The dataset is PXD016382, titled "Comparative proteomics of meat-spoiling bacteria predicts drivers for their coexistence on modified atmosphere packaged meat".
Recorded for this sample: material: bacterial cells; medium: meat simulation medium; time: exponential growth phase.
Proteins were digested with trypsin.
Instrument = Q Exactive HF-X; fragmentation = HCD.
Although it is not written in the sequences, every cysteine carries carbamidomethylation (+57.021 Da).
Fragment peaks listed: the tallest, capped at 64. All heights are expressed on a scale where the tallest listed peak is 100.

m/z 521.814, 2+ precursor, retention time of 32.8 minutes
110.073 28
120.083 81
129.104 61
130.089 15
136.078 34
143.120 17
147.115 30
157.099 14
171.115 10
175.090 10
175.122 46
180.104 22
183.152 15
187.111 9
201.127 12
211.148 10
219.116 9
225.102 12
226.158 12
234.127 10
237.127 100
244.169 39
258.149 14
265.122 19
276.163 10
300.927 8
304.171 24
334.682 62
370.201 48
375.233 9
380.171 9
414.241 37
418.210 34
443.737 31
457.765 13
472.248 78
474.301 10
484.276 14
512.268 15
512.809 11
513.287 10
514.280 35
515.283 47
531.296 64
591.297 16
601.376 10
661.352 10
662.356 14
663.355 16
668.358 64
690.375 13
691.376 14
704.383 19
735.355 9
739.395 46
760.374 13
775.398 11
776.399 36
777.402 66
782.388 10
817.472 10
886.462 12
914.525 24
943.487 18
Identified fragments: 147.115 y1 +K | 591.297 y5 | 704.383 y6 +I | 817.472 y7 +I | 914.525 y8 +P | 457.765 y8++ | 226.158 b2 +KP | 129.104 y1-H2O | 130.089 y1-NH3 | 512.809 precursor-H2O++
Possible identities:
  KPIIAGNW(+15.99)K (less likely)